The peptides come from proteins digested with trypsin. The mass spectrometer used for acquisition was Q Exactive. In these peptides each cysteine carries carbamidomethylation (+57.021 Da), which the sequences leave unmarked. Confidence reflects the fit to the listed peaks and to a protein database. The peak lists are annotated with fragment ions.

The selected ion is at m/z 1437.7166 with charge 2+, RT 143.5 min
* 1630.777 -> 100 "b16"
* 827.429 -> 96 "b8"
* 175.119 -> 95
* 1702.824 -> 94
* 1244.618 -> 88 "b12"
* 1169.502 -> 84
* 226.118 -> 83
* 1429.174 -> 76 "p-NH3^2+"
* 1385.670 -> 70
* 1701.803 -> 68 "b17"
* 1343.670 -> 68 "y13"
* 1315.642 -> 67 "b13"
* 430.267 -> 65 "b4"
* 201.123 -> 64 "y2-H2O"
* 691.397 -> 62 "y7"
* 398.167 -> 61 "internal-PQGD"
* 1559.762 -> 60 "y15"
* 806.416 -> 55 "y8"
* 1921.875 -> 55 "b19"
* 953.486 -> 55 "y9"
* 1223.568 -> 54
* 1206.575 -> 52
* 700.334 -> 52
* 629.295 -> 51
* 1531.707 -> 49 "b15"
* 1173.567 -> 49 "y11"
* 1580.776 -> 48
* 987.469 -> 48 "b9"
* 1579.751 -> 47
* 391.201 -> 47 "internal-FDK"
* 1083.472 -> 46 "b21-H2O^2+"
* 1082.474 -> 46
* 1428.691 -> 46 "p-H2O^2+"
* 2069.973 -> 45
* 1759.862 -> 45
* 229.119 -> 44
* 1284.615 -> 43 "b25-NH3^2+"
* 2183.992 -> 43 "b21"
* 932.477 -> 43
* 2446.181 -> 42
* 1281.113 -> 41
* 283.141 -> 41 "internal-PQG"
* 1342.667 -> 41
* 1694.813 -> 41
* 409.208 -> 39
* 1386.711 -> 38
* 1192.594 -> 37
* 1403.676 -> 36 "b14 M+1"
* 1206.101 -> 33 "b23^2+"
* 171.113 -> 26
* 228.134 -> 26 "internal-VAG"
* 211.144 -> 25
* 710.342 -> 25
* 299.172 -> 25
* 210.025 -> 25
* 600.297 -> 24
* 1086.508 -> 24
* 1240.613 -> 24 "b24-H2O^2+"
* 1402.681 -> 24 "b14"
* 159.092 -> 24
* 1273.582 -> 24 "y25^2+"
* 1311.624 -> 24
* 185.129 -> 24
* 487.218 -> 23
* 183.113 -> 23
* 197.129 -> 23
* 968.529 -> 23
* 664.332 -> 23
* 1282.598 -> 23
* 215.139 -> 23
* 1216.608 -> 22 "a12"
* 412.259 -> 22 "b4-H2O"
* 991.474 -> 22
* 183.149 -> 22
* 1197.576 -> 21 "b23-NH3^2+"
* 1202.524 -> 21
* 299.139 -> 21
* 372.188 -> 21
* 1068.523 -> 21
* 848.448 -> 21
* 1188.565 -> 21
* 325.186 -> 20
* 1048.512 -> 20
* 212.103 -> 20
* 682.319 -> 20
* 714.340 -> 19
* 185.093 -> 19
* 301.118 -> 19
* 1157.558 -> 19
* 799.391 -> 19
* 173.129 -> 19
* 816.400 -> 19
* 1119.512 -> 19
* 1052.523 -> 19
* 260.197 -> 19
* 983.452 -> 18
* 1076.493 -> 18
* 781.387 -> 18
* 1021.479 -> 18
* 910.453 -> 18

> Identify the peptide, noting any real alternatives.
KLSTPQGDCSGLASEVAGYFDKVSSALS (0.90)

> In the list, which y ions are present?
y7, y8, y9, y11, y13, y15 and y25.

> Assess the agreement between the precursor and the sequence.
That is an error of +15.1 ppm, since the calculated m/z is 1437.6949.